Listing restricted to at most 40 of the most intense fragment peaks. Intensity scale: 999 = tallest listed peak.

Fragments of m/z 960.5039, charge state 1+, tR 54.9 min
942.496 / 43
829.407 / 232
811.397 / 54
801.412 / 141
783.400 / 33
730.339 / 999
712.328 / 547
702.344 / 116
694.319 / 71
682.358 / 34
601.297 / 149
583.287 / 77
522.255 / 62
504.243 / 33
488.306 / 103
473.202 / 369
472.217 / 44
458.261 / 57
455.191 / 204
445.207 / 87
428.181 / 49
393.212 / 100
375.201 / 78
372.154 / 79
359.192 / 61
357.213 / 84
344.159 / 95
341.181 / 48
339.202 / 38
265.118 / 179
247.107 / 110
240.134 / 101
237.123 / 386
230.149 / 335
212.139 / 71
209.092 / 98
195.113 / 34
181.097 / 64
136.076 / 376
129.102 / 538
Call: [Gln->pyro-Glu]-QPYTKEVL
Chance of being right: 99%
Modified residues: cyclisation to pyroglutamate on the N-terminus | Formula: C45H69N9O14 | Calculated monoisotopic mass: 959.4964 Da | Intensity explained: 85% | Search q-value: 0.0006 | Measured neutral mass: 959.497 Da | Order not shown by the fragments: Q1-P2
Peak labels: 488.306: y4, 209.092: b2, 372.154: b3, 473.202: b4, 601.297: b5, 730.339: b6, 829.407: b7, 455.191: b4-H2O, 583.287: b5-H2O, 712.328: b6-H2O, 811.397: b7-H2O, 181.097: a2, 344.159: a3, 445.207: a4, 702.344: a6, 801.412: a7, 942.496: p-H2O, 212.139: int(TK-H2O), 230.149: int(TK), 237.123: int(YT-CO), 247.107: int(YT-H2O), 265.118: int(YT), 339.202: int(KEV-H2O), 341.181: int(TKE-H2O), 357.213: int(KEV), 359.192: int(TKE), 375.201: int(YTK-H2O), 393.212: int(YTK), 458.261: int(TKEV), 522.255: int(YTKE), 136.076: immonium Y

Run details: The sample comes from Homo sapiens. Experimental condition: strain: C8166; material: T cell line cells; treatment: uninfected; extract: HLA class I-bound peptides (W6/32 immunoprecipitation). No enzymatic digestion preceded the measurement of these peptides. Instrument used: Orbitrap Fusion Lumos.